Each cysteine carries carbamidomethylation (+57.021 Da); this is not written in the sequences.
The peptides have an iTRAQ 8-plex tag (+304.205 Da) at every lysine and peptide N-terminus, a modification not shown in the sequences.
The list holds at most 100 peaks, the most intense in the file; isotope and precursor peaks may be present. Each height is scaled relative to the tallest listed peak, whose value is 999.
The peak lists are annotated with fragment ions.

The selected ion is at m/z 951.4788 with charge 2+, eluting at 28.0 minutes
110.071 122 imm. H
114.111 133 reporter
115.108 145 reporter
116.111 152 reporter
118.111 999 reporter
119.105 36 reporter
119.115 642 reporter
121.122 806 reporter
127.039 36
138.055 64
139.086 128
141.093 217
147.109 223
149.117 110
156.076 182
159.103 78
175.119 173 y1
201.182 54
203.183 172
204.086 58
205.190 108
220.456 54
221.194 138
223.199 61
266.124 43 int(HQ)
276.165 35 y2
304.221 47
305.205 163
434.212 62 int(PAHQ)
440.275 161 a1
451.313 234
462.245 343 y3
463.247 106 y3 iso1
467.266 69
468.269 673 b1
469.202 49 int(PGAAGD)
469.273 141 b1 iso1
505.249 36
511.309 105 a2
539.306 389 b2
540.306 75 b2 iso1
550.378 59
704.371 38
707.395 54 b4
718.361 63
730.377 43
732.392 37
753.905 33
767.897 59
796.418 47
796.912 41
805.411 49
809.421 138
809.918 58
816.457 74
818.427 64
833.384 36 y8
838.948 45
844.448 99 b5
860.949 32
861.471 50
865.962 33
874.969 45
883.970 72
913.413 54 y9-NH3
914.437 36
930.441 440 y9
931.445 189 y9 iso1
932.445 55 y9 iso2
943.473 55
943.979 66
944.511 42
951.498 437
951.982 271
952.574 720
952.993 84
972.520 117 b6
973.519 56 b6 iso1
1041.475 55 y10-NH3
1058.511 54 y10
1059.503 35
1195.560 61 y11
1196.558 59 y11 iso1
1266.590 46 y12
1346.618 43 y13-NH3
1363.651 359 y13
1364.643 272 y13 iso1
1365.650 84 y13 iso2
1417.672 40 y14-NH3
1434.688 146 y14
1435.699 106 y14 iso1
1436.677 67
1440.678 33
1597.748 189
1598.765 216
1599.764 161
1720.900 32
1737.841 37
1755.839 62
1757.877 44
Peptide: YAPAHQPGAAGDWTR
Confidence: secure
Molecular formula: C78[13C]7H124N25[15N]O24 | Error: -3.0 ppm | Share of listed intensity explained: 57% | Order taken from the database: G8-D12

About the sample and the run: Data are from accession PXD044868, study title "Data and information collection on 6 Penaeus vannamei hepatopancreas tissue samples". The analysed material came from Penaeus vannamei. The enzyme used for digestion was trypsin. The data come from Q Exactive HF.